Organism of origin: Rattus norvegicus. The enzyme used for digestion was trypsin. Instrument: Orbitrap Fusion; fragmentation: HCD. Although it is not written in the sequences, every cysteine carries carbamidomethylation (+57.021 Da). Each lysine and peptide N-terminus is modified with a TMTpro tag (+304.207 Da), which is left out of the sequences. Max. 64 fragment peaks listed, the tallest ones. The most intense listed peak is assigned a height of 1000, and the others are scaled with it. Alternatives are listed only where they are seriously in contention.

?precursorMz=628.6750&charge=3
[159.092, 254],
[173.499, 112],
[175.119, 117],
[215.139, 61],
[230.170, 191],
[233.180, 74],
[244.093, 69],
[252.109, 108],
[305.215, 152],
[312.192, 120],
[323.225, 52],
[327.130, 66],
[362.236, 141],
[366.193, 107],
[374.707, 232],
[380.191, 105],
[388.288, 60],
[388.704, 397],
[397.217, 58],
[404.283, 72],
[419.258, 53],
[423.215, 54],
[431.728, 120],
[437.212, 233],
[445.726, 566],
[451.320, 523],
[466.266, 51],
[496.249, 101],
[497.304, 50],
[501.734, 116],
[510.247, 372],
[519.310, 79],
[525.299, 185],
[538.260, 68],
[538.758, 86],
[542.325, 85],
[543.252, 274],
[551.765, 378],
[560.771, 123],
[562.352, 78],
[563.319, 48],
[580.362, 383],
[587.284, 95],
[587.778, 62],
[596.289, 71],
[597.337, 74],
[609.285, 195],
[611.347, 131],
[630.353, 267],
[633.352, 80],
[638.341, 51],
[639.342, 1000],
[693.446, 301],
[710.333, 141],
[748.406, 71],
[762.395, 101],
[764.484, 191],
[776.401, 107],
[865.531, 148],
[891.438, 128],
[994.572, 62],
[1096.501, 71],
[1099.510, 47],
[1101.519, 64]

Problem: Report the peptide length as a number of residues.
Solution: Peptide length = 11 residues.

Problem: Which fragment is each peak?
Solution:
451.320 y1 +K
580.362 y2 +E
693.446 y3 +L
764.484 y4 +A
865.531 y5 +T
994.572 y6 +E
362.236 b1 +G
525.299 b2 +Y
639.342 b3 +N
776.401 b4 +H
388.704 b4++
445.726 b5++ +N
510.247 b6++ +E
560.771 b7++ +T
596.289 b8++ +A
562.352 y2-H2O
380.191 b4-NH3++
437.212 b5-NH3++
501.734 b6-NH3++
551.765 b7-H2O++
587.284 b8-H2O++
587.778 b8-NH3++
497.304 a2
611.347 a3
748.406 a4
244.093 int NE
252.109 int NH
305.215 whole tag

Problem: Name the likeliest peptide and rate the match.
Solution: GYNHNETALEK
How sure: very high, 99%

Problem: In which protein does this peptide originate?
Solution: Adhesion G protein-coupled receptor L3 (Adgrl3, Q9Z173), residues 1328 to 1338 (shared; other genes: 1).

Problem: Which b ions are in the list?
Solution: b1, b2, b3, b4, b5, b6, b7 and b8.